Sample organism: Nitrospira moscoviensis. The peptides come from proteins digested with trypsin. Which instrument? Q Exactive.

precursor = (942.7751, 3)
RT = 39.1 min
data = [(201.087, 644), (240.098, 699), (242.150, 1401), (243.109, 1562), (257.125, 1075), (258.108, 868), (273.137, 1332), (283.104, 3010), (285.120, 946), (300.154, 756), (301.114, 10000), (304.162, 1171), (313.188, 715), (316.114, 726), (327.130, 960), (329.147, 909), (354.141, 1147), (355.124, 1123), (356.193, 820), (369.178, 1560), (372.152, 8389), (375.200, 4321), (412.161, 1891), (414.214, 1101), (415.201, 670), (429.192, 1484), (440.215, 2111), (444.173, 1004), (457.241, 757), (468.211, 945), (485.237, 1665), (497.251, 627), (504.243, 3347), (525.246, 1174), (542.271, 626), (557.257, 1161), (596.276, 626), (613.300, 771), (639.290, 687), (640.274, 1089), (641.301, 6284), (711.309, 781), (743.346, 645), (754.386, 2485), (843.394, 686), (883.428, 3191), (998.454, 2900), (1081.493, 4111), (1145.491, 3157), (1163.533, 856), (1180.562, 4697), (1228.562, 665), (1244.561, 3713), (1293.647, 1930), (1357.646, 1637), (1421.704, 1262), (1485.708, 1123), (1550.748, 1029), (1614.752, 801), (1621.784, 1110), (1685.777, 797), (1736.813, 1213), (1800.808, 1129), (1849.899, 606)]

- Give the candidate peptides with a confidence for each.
  DGQALQNWLDAEQIVM[+15.9949]DEIHEARE
Match confidence: 99%
Competing matches: none close

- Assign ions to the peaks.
  301.114 b3+, 372.152 b4+, 641.301 y5+, 1180.562 y10-CH4SO+, 375.200 y3+, 1081.493 y9-CH4SO+, 1244.561 y10+, 504.243 y4+, 883.428 y7+, 1145.491 y9+, 283.104 b3-H2O+, 998.454 y8+, 754.386 y6+, 1293.647 y11-CH4SO+, 485.237 b5+, 1357.646 y11+, 243.109 int. QN, 429.192 int. QNW, 242.150 int. LQ, 1421.704 y12-CH4SO+, 1736.813 y15-CH4SO+, 304.162 y2+, 354.141 b4-H2O+, 1800.808 y15+, 355.124 b4-NH3+, 1485.708 y12+, 1621.784 y14-CH4SO+, 414.214 int. NWL, 257.125 int. GQA, 1550.748 y13-CH4SO+, 444.173 int. DAEQ, 468.211 b5-NH3+, 329.147 int. AEQ, 258.108 int. EQ, 356.193 int. LQN, 1614.752 y13+, 1685.777 y14+, 613.300 b6+, 457.241 a5+, 300.154 int. LDA, 316.114 int. DAE, 313.188 int. QAL, 240.098 int. EQ-H2O, 843.394 y14++, 415.201 int. WLD, 201.087 int. AE, 542.271 int. LQNW, 1849.899 y16-CH4SO+

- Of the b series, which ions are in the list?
  b3, b4, b5 and b6.